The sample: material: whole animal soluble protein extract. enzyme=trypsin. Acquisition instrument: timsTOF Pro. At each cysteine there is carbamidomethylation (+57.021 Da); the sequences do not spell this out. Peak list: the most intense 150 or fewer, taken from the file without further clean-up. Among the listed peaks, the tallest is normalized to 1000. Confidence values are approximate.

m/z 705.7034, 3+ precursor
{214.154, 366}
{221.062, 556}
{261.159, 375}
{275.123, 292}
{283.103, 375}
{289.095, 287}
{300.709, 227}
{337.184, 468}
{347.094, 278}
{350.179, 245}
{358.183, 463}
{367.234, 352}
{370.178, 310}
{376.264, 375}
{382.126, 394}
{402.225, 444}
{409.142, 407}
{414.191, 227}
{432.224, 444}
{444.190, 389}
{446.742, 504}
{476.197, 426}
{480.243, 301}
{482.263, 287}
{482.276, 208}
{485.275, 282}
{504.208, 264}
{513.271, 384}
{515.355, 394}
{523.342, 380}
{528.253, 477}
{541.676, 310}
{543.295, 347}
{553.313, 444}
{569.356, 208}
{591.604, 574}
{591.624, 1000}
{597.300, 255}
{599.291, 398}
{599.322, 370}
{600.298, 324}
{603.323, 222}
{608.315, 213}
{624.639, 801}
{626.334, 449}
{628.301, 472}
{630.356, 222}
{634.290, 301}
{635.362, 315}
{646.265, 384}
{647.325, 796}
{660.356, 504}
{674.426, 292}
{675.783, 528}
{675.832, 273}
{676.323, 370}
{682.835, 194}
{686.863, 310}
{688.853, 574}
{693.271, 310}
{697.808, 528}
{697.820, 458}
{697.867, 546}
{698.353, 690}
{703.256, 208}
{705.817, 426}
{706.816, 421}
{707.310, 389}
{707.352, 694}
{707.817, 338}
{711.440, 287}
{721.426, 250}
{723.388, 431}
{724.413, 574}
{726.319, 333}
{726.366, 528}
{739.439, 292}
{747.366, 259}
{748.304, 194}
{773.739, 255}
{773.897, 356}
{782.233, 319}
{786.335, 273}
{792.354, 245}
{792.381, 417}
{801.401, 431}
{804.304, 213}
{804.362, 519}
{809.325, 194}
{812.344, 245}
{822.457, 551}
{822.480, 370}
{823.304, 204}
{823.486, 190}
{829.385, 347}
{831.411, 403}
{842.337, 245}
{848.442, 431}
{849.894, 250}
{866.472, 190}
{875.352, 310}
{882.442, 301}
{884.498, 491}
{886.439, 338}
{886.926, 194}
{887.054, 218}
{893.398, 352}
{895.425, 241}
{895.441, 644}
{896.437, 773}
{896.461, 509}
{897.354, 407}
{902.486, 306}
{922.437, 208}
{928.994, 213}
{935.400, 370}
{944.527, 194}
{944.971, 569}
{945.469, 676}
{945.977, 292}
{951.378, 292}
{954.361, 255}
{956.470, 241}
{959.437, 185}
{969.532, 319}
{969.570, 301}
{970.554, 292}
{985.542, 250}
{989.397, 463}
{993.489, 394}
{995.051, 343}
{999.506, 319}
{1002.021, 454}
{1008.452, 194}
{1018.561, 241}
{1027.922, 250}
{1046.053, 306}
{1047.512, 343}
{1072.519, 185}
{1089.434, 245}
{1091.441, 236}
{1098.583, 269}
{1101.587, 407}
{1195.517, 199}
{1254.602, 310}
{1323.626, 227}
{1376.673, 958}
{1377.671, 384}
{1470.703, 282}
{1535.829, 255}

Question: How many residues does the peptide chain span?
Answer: Residue count: 18.

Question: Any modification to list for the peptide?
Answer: No, none.

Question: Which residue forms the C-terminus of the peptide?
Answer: Lysine, symbol K.

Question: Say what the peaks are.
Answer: 376.26 y3, 485.28 y8 2+, 688.85 y11 2+, 711.44 a7, 721.43 b7-H2O, 739.44 b7, 773.90 y13 2+, 822.48 y7, 823.49 y7 M+1, 831.41 y14 2+, 884.50 b8-H2O, 886.44 y15-H2O 2+, 886.93 y15-NH3 2+, 895.44 y15 2+, 902.49 b8, 944.97 y16 2+, 945.47 y16 2+ M+1, 945.98 y16 2+ M+2, 969.53 y8, 999.51 b9-H2O, 1098.58 y9, 1376.67 y11, 1377.67 y11 M+1

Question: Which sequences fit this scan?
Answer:
#1 ILVQDGIYDEFVAEFTKK: almost certain